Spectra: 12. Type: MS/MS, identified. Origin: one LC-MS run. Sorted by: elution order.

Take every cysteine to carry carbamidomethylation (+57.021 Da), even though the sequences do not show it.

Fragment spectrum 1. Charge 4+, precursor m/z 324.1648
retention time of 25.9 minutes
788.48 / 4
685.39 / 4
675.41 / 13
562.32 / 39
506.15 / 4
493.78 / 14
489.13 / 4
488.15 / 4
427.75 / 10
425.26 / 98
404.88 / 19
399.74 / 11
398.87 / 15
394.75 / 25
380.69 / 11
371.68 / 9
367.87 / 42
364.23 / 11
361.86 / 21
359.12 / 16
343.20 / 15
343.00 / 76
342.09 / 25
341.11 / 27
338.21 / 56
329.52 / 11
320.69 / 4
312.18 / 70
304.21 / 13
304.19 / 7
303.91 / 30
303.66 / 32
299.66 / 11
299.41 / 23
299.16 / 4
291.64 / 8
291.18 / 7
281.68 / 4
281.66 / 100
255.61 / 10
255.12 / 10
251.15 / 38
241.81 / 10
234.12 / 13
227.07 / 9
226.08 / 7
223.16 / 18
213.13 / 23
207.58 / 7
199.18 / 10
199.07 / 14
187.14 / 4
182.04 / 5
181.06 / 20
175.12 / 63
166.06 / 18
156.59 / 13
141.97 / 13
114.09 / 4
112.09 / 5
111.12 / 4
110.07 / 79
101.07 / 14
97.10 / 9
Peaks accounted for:
  101.07 a1
  110.07 imm. H
  112.09 imm. R-NH3
  156.59 y2^2
  175.12 y1
  213.13 y3^2
  223.16 int. LH-CO
  226.08 b2-H2O
  227.07 b2-NH3
  251.15 int. LH
  281.66 y4^2
  312.18 y2
  338.21 y5^2
  341.11 b3-H2O
  342.09 b3-NH3
  359.12 b3
  364.23 int. ILH
  394.75 y6^2
  425.26 y3
  488.15 b4-H2O
  489.13 b4-NH3
  506.15 b4
  562.32 y4
  675.41 y5
  788.48 y6
Possible identities:
* QN[Deamidated]DM[Oxidation]ILHLHR 98%
Mods: deamidation on N2 and oxidation on M4 | Precursor mass error: +0.4 ppm | Intensity explained: 58%

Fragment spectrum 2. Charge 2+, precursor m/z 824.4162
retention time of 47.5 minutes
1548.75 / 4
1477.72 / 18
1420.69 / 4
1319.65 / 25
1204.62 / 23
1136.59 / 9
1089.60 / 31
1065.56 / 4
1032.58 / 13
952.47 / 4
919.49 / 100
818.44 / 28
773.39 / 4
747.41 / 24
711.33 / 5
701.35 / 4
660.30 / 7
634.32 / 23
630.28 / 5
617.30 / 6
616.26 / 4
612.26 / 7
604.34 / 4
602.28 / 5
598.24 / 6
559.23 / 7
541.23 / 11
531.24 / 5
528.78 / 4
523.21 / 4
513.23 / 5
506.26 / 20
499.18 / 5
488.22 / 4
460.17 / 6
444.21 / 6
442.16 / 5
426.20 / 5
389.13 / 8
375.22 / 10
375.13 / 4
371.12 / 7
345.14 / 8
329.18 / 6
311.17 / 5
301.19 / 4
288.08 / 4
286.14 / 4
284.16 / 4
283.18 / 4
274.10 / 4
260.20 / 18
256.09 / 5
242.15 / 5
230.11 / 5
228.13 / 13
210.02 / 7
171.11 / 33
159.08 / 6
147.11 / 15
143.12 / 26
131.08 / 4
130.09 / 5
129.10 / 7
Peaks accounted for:
  129.10 y1-H2O
  130.09 y1-NH3
  131.08 int. GT-CO
  143.12 a2
  147.11 y1
  159.08 int. GT
  171.11 b2
  228.13 b3
  230.11 int. AGT
  242.15 int. LQ
  256.09 int. GTD-H2O
  260.20 y2
  274.10 int. GTD
  286.14 int. N[Deamidated]GI
  288.08 int. DN[Deamidated]G
  301.19 a4
  311.17 b4-H2O
  329.18 b4
  345.14 int. AGTD
  375.13 int. QMD
  375.22 y3
  389.13 int. GTDN[Deamidated]
  426.20 b5-H2O
  444.21 b5
  488.22 int. LQMD
  506.26 y4
  531.24 a6
  541.23 b6-H2O
  559.23 b6
  598.24 b7-H2O
  616.26 b7
  617.30 y5-NH3
  634.32 y5
  711.33 b8-H2O
  747.41 y6
  818.44 y7
  919.49 y8
  1032.58 y9
  1089.60 y10
  1204.62 y11
  1319.65 y12
  1420.69 y13
  1477.72 y14
  1548.75 y15
Possible identities:
* VAGTDN[Deamidated]GITALQMDIK 99%
Mods: deamidation on N6 | Precursor mass error: -0.4 ppm | Intensity explained: 85% | Protein's organism: Cupriavidus necator

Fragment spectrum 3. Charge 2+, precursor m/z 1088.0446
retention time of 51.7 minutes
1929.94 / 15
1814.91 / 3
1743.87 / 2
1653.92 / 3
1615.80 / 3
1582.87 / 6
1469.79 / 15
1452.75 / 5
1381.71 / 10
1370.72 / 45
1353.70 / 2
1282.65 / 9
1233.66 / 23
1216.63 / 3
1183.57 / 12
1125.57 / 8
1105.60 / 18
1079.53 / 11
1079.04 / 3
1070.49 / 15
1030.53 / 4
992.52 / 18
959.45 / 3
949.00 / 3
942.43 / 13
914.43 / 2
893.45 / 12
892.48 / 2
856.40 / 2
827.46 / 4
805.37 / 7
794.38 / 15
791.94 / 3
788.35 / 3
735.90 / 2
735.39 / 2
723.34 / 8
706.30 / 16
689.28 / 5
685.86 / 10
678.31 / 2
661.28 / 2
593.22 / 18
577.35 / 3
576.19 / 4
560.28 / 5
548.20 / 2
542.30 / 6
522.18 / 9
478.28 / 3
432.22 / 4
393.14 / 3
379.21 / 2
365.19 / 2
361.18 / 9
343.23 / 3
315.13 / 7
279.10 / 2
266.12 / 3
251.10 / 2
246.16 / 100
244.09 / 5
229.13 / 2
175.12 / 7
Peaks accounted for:
  175.12 y1
  229.13 y2-NH3
  244.09 int. NE
  246.16 y2
  251.10 a2
  266.12 int. HQ
  279.10 b2
  315.13 int. NEA
  361.18 y3
  365.19 int. VHQ
  379.21 int. HQI
  393.14 b3
  432.22 y4
  478.28 int. LVHQ
  522.18 b4
  560.28 y5
  576.19 b5-NH3
  593.22 b5
  678.31 a6
  685.86 y12^2
  689.28 b6-NH3
  706.30 b6
  723.34 y6
  735.39 y13^2
  735.90 y13^2+i
  788.35 b7-NH3
  791.94 y14^2
  794.38 y7
  805.37 b7
  827.46 y15^2
  893.45 y8
  914.43 a8
  942.43 b8
  949.00 y17^2
  992.52 y9
  1030.53 y18^2
  1070.49 b9
  1079.04 parent-H2O^2
  1079.53 parent-NH3^2
  1105.60 y10
  1183.57 b10
  1216.63 y11-NH3
  1233.66 y11
  1282.65 b11
  1353.70 y12-NH3
  1370.72 y12
  1381.71 b12
  1452.75 b13
  1469.79 y13
  1582.87 y14
  1615.80 b14
  1653.92 y15
  1743.87 b15
  1814.91 b16
  1929.94 b17
Possible identities:
* DYNEALVHQIVVAYQAN[Deamidated]AR 99%
Mods: deamidation on N17 | Precursor mass error: -0.5 ppm | Intensity explained: 94% | Protein's organism: Cupriavidus necator

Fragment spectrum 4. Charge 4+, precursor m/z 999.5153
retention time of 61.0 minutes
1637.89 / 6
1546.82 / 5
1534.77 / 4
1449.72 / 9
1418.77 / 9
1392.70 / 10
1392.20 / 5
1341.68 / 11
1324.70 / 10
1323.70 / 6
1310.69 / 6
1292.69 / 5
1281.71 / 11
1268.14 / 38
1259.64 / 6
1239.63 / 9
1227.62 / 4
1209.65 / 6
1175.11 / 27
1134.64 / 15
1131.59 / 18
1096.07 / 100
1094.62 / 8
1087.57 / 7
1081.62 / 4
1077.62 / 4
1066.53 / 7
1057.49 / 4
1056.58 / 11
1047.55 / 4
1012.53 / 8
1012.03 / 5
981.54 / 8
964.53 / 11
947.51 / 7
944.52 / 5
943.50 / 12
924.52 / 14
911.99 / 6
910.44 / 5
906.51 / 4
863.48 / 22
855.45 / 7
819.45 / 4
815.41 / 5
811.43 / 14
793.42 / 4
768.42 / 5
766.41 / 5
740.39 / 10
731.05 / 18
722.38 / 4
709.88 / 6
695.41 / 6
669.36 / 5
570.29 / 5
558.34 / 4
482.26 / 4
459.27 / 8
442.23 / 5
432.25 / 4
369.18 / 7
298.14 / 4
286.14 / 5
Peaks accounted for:
  286.14 int. VGE
  298.14 int. PAE
  369.18 int. APAE
  432.25 y9^2
  442.23 b5
  459.27 y5
  482.26 int. PAEAL
  558.34 y6
  570.29 b6
  709.88 y14^2
  722.38 b8-H2O
  731.05 y21^3
  740.39 b8
  793.42 b9-H2O
  811.43 b9
  855.45 y16^2
  863.48 y9
  906.51 b10-H2O
  911.99 y17^2
  924.52 b10
  947.51 y18^2
  964.53 y10
  981.54 b11
  1012.03 y19^2
  1012.53 y19^2+i
  1047.55 y20^2
  1077.62 y11
  1087.57 y21-NH3^2
  1094.62 b12
  1096.07 y21^2
  1131.59 y22^2
  1134.64 y12
  1175.11 y23^2
  1209.65 b13
  1239.63 y24^2
  1259.64 y25-NH3^2
  1268.14 y25^2
  1281.71 y13
  1292.69 b14-H2O
  1310.69 b14
  1341.68 y26^2
  1392.20 y27^2
  1392.70 y27^2+i
  1418.77 y14
  1449.72 y28^2
  1534.77 y30^2
  1546.82 y15
Possible identities:
* GVVGEQGLALGIDTFGESAPAEALYQHFGLTPAHVAAAAR at M+3 99%
Mods: none | Intensity explained: 83% | Protein's organism: Cupriavidus necator

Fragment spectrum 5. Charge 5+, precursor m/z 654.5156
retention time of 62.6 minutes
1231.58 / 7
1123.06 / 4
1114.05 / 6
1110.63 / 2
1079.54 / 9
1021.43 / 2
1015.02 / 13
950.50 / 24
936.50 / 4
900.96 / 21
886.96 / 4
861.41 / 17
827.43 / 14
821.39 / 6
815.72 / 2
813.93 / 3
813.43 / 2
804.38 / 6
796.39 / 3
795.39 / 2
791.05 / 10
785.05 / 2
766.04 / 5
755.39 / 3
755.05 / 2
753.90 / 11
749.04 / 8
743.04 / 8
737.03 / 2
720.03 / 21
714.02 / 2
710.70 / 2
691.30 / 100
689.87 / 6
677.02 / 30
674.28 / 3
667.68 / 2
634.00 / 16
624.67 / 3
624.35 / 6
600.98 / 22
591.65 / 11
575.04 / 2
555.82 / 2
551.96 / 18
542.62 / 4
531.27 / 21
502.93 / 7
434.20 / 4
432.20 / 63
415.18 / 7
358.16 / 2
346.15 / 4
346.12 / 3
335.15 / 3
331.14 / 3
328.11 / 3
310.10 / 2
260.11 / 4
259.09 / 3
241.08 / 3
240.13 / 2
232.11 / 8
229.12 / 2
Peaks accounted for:
  229.12 int. DL
  232.11 int. MQ-CO
  241.08 int. EE-H2O
  259.09 int. EE
  260.11 int. MQ
  328.11 int. EES-H2O
  331.14 int. CGI
  335.15 y2
  346.12 int. EES
  346.15 y5^2
  358.16 int. VEE
  415.18 y3-NH3
  432.20 y3
  502.93 b12^3
  531.27 y4
  551.96 b13^3
  555.82 b9^2
  600.98 b14^3
  624.35 b10^2
  634.00 b15^3
  674.28 y5-NH3
  677.02 b16^3
  689.87 b11^2
  691.30 y5
  720.03 b17^3
  749.04 b18^3
  753.90 b12^2
  804.38 y6
  821.39 b20^3
  827.43 b13^2
  861.41 y7
  900.96 b14^2
  950.50 b15^2
  1015.02 b16^2
  1021.43 y8
  1079.54 b17^2
  1110.63 b9
  1114.05 b18-H2O^2
  1123.06 b18^2
  1231.58 b20^2
Possible identities:
* RDLLEIVRDHMQFFVEESCGICVPCR at M+3 99%
Mods: only the fixed ones | Intensity explained: 85% | Protein's organism: Cupriavidus necator

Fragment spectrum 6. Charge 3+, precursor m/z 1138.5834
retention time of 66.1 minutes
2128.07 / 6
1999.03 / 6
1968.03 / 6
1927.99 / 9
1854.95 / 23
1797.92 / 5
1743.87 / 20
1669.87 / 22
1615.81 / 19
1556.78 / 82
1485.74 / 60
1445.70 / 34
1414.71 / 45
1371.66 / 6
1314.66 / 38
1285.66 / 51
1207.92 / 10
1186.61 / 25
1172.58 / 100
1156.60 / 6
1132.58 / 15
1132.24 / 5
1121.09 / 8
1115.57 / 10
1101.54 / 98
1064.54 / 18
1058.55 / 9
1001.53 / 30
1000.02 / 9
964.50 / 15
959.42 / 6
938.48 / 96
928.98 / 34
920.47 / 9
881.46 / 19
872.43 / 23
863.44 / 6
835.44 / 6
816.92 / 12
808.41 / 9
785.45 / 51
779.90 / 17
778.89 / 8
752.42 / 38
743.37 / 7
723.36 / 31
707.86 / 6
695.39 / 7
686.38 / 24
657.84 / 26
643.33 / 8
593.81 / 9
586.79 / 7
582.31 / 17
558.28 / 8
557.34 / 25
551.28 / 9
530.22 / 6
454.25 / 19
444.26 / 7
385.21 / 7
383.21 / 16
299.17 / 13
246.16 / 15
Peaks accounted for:
  246.16 y2
  299.17 int. LGQ
  383.21 y3
  385.21 int. IAAE
  444.26 b4
  454.25 y4
  551.28 y10^2
  557.34 b5
  558.28 b11^2
  582.31 y5
  586.79 y11^2
  593.81 b12^2
  643.33 y12^2
  657.84 b13^2
  686.38 b6
  695.39 y6
  707.86 y13^2
  723.36 b14^2
  743.37 y14^2
  752.42 y7
  778.89 y15^2
  779.90 b15^2
  785.45 b7
  808.41 b16^2
  835.44 y16^2
  881.46 y8
  920.47 y9-H2O
  928.98 b18^2
  938.48 y9
  964.50 b19^2
  1000.02 b20^2
  1001.53 b9
  1058.55 b10
  1064.54 b21^2
  1101.54 y10
  1115.57 b11
  1121.09 b22^2
  1132.24 parent-H2O^3
  1132.58 parent-NH3^3
  1156.60 b23^2
  1172.58 y11
  1186.61 b12
  1285.66 y12
  1314.66 b13
  1414.71 y13
  1445.70 b14
  1485.74 y14
  1556.78 y15
  1615.81 b16
  1669.87 y16
  1743.87 b17
  1797.92 y17
  1854.95 y18
  1927.99 b19
  1968.03 y19
  1999.03 b20
  2128.07 b21
Possible identities:
* RSSLIEVSEGGAQMLGQIAAELAYGEGLQAHAR at M+1 98%
Mods: none | Intensity explained: 95% | Protein's organism: Cupriavidus necator

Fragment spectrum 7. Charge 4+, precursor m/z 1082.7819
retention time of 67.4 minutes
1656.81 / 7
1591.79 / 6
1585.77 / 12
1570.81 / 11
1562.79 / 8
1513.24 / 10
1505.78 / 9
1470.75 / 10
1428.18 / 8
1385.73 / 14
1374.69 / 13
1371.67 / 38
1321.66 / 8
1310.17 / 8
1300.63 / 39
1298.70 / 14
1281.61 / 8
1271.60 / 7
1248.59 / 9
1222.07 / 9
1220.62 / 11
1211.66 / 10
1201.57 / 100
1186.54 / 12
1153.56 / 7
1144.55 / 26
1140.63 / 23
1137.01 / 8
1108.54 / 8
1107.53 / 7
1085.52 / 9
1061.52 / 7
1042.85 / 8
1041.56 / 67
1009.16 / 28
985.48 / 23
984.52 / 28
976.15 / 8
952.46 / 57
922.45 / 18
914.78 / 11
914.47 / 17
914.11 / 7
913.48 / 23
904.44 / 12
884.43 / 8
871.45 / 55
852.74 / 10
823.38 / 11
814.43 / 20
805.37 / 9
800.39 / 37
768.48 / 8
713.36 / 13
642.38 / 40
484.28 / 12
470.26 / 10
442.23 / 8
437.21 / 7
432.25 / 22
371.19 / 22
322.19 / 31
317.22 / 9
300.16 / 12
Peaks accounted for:
  300.16 b3
  322.19 y2
  371.19 b4
  437.21 y3
  484.28 b5
  713.36 y5
  800.39 y6
  852.74 b24^3
  913.48 y7
  914.11 b26^3
  952.46 b27^3
  984.52 y8
  985.48 b28^3
  1009.16 b29^3
  1144.55 y9
  1153.56 b22^2
  1201.57 y10
  1300.63 y11
  1371.67 y12
  1428.18 b27^2
  1470.75 y13
  1505.78 b15
  1513.24 b29^2
  1585.77 y14
  1656.81 y15
Possible identities:
* IDAALVAMAHGLADRPFCTGTHYSLADVAVGCALSYLDFR at M+3 90%
Mods: only the fixed ones | Intensity explained: 51% | Protein's organism: Cupriavidus necator

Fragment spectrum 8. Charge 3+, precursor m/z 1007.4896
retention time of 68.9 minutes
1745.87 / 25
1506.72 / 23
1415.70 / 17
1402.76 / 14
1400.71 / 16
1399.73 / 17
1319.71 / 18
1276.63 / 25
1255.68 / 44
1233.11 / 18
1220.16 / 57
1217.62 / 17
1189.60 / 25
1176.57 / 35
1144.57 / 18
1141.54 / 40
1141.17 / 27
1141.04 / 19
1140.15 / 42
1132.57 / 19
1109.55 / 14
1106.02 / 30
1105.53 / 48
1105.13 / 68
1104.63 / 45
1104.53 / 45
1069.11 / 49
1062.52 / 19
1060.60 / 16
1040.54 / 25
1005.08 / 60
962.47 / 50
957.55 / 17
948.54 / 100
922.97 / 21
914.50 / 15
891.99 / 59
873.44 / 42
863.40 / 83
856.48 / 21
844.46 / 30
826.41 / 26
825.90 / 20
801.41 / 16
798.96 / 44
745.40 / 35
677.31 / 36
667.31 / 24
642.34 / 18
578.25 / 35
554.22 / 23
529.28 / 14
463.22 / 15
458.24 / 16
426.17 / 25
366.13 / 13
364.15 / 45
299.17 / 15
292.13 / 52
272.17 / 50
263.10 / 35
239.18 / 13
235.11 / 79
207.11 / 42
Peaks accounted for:
  235.11 a2
  263.10 b2
  366.13 int. SYD
  426.17 b3
  554.22 b4
  642.34 int. PFFHL
  667.31 b5
  873.44 y15^2
  922.97 y16^2
  1040.54 y10-CH4SO
  1104.53 y10
  1105.53 y19^2
  1141.04 y20^2
  1141.54 y20^2+i
  1144.57 y21-CH4SO^2
  1176.57 y21^2
  1217.62 y11
  1233.11 y22^2
  1745.87 y15
Possible identities:
* DFYQLAASYDVPFFHLPLM[Oxidation]NASAEQK at M+2 90%
Mods: oxidation on M19 | Intensity explained: 28% | Protein's organism: Cupriavidus necator

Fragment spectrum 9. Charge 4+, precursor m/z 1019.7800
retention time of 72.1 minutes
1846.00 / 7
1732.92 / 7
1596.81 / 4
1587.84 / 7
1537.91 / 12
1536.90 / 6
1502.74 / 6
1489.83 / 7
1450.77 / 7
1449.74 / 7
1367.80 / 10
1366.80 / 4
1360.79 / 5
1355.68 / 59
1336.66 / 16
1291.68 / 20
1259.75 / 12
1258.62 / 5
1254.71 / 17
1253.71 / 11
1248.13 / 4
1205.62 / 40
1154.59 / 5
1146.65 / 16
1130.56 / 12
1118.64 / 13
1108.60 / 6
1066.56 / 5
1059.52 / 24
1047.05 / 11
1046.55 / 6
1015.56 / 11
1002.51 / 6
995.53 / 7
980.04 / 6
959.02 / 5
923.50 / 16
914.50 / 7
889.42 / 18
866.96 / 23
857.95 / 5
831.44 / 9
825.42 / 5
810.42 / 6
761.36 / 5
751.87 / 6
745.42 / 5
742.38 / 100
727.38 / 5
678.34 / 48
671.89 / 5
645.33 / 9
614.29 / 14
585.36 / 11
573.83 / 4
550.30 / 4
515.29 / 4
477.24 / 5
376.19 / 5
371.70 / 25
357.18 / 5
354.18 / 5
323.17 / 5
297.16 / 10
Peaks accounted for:
  297.16 int. PQA
  323.17 y7^2
  354.18 int. PQAG
  357.18 int. N[Deamidated]GAI
  371.70 y8^2
  477.24 y5
  515.29 b10-H2O^2
  573.83 b11^2
  614.29 int. PQAGLM[Oxidation]
  645.33 y7
  671.89 b13-H2O^2
  678.34 y14^2
  742.38 y8
  745.42 b14^2
  751.87 y15^2
  825.42 y9-CH4SO
  831.44 b16^2
  857.95 b17-H2O^2
  866.96 b17^2
  889.42 y9
  914.50 b18-H2O^2
  923.50 b18^2
  980.04 b19^2
  995.53 y11-CH4SO
  1002.51 y10
  1015.56 b20^2
  1059.52 y11
  1066.56 y12-CH4SO
  1108.60 b21^2
  1130.56 y12
  1146.65 b11
  1258.62 y13
  1259.75 b12
  1291.68 y14-CH4SO
  1355.68 y14
  1360.79 b13
  1489.83 b14
  1502.74 y15
  1587.84 b15-NH3
  1732.92 b17
  1846.00 b18
Possible identities:
* IPTLVLHDGTVLTEN[Deamidated]GAIIAWLGDAFPQAGLM[Oxidation]PPAGSSAR at M+2 90%
Mods: deamidation on N15 and oxidation on M32 | Intensity explained: 73% | Protein's organism: Cupriavidus necator

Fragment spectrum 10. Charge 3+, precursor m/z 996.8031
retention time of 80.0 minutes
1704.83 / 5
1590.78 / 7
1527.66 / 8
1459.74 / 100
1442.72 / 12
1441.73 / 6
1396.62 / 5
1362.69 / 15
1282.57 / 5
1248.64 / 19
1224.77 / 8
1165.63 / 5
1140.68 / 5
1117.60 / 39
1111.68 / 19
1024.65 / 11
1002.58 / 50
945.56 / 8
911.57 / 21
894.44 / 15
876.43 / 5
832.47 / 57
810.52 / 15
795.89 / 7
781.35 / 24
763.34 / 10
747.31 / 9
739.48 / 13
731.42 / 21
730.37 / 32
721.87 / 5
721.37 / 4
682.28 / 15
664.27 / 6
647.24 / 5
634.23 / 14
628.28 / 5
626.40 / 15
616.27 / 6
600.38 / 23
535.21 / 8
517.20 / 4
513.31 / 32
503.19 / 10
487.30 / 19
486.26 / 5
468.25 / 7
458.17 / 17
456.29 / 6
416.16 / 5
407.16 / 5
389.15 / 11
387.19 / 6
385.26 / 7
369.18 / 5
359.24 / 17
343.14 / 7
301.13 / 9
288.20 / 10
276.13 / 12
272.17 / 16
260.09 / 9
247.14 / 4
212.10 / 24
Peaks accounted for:
  212.10 int. PN
  247.14 int. FV
  260.09 b3
  276.13 int. FQ
  288.20 y2
  301.13 int. WN
  343.14 int. NMP
  359.24 y3
  387.19 int. DGLT
  389.15 b4-H2O
  407.16 b4
  416.16 int. DWN
  458.17 int. PNMD
  487.30 y4
  503.19 int. SDWN
  517.20 b5-H2O
  535.21 b5
  600.38 y5
  628.28 int. PNMDGL
  664.27 b6-H2O
  682.28 b6
  721.37 y13-H2O^2
  721.87 y13-NH3^2
  730.37 y13^2
  731.42 y6
  763.34 b7-H2O
  781.35 b7
  795.89 y14^2
  832.47 y7
  876.43 b8-H2O
  894.44 b8
  945.56 y8
  1002.58 y9
  1117.60 y10
  1248.64 y11
  1282.57 b11
  1362.69 y12
  1396.62 b12
  1441.73 y13-H2O
  1442.72 y13-NH3
  1459.74 y13
  1527.66 b13
  1590.78 y14
  1704.83 y15
Possible identities:
* DGSFQFVISDWNMPNMDGLTMLQAIR at M+2 99%
Mods: none | Intensity explained: 75% | Protein's organism: Cupriavidus necator

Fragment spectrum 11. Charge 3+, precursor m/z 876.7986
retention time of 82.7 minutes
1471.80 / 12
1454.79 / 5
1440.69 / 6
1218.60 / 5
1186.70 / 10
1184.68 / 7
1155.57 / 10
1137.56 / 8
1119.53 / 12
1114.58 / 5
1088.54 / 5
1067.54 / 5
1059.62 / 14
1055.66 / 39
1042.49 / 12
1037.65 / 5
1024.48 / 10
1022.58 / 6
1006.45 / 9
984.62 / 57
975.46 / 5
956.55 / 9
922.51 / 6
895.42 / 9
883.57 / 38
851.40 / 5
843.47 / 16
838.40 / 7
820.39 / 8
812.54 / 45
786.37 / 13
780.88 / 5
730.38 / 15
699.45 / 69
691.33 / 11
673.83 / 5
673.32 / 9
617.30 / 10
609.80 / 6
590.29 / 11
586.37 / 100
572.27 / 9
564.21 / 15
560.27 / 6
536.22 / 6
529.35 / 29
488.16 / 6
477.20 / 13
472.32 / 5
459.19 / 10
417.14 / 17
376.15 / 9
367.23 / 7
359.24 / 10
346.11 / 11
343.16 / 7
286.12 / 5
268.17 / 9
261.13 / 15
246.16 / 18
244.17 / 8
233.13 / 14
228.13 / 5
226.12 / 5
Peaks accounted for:
  228.13 int. LGG
  233.13 a2
  246.16 y2
  261.13 b2
  286.12 int. GGGN
  359.24 y3
  376.15 b3
  459.19 b4-H2O
  472.32 y4
  477.20 b4
  529.35 y5
  572.27 b5-H2O
  586.37 y6
  590.29 b5
  673.32 b6-H2O
  691.33 b6
  699.45 y7
  812.54 y8
  820.39 b7-H2O
  838.40 b7
  883.57 y9
  895.42 b8
  984.62 y10
  1024.48 b9-H2O
  1037.65 y11-H2O
  1042.49 b9
  1055.66 y11
  1137.56 b10-H2O
  1155.57 b10
  1186.70 y12
  1440.69 b14
  1454.79 y16-NH3
  1471.80 y16
Possible identities:
* M[Oxidation]LDTLTFGFLGGGNMATALIGGLIAR at M+2 99%
Mods: oxidation on M1 | Intensity explained: 71% | Protein's organism: Cupriavidus necator

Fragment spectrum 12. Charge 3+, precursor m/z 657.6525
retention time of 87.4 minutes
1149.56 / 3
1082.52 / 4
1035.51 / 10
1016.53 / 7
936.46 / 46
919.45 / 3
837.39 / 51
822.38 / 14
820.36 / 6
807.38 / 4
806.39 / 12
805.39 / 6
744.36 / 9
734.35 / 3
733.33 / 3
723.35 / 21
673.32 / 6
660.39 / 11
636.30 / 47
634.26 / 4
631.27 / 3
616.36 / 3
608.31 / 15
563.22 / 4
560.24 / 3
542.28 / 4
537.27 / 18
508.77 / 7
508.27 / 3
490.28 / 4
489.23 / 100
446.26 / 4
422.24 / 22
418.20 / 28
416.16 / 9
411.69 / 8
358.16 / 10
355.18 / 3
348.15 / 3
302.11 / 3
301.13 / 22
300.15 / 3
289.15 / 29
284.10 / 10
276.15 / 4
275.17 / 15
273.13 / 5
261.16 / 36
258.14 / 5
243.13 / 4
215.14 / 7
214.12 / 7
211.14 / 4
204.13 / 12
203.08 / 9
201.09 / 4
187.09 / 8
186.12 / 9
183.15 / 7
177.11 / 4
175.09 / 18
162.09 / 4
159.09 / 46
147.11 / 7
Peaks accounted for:
  147.11 y1
  159.09 imm. W
  162.09 a1
  186.12 y2-H2O
  201.09 int. EA
  204.13 y2
  214.12 int. NV
  258.14 y3-NH3
  261.16 a2
  273.13 int. WN-CO
  275.17 y3
  289.15 b2
  300.15 int. VEA
  301.13 int. WN
  302.11 int. WD
  348.15 int. EAF
  416.16 int. NWD
  418.20 b3
  422.24 y4
  489.23 b4
  537.27 y5
  563.22 int. NWDF
  608.31 a5
  636.30 b5
  723.35 y6
  820.36 y7-NH3
  822.38 b6
  837.39 y7
  936.46 y8
  1149.56 y10
Possible identities:
* [Delta:H(2)C(2)]-YVEAFWNVVNWDFAGK 90%
Mods: an acetaldehyde adduct on the N-terminus | Precursor mass error: -0.3 ppm | Intensity explained: 74% | Protein's organism: Cupriavidus necator

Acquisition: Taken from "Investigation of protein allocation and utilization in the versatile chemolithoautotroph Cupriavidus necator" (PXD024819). Organism of origin: Cupriavidus necator H16. The study asks how the chemolithoautotroph Cupriavidus necator H16 allocates its proteome across growth conditions. Cells were grown in chemostats limited by fructose, formate, succinate or ammonium, with the dilution (growth) rate raised stepwise from 0.05 to 0.25 per hour. Steady-state proteomes were quantified label-free and used to constrain a resource balance analysis model. Experimental condition: strain: H16 (DSM 428); genome: GCA_000009285.2; material: whole cells; setting: chemostat steady state; medium: minimal medium, ammonium limitation (fructose carbon source); dilution rate: 0.20 per hour. Proteolysis: trypsin. Note that the data were acquired on Q Exactive HF with HCD fragmentation.